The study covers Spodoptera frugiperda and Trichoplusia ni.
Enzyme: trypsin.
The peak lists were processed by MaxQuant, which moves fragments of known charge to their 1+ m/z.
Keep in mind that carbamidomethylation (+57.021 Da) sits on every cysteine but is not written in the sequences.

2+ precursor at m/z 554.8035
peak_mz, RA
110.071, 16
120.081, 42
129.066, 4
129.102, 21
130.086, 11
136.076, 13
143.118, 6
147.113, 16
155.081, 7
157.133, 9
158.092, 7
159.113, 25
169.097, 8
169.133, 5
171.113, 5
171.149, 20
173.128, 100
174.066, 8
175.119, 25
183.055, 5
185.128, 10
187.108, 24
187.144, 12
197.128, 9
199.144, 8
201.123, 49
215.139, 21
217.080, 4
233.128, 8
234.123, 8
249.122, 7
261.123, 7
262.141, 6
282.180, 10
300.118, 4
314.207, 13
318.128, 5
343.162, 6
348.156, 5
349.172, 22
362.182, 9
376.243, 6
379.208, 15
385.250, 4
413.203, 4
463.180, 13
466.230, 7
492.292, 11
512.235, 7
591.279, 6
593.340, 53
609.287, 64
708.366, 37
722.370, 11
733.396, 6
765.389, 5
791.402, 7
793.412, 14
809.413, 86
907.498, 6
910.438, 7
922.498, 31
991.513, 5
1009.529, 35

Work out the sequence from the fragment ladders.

The precursor m/z of 554.8035 at charge 2+ translates to a neutral mass of 1107.592 Da.

y series, C-terminal residue first, counted from water plus a proton (19.018):
y1 175.119: +156.101 = R
y3 379.208: +204.089 = a gap that fits F + G (order open)
y4 492.292: +113.084 = L/I
y5 593.340: +101.048 = T
y6 708.366: +115.026 = D
y7 809.413: +101.047 = T
y8 922.498: +113.085 = L/I
y9 1009.529: +87.031 = S
The whole peptide (MH+) lies 99.07 above the last y ion, matching V

Sequence with mass gaps: VSLTDTL[204.089]R. L is written for L/I.

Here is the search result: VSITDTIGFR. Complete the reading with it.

GF accounts for the 204.089 gap (calc. 204.090).
Total: 1107.592 Da calculated, 1107.592 Da from the precursor.

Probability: 99%
Explained peaks:
- 175.119: y(1)
- 379.208: y(3)
- 492.292: y(4)
- 593.340: y(5)
- 708.366: y(6)
- 809.413: y(7)
- 922.498: y(8)
- 1009.529: y(9)
- 187.108: b(2)
- 158.092: y(1)-NH3
- 362.182: y(3)-NH3
- 791.402: y(7)-H2O
- 991.513: y(9)-H2O
- 169.097: b(2)-H2O
- 282.180: b(3)-H2O
- 159.113: a(2)
- 143.118: IG-CO internal
- 171.113: IG internal
- 173.128: SI-CO internal
- 187.144: IT-CO internal
- 197.128: IT-H2O internal
- 201.123: SI internal
- 215.139: IT internal
- 217.080: TD internal
- 300.118: TDT-H2O internal
- 318.128: TDT internal
- 120.081: F immonium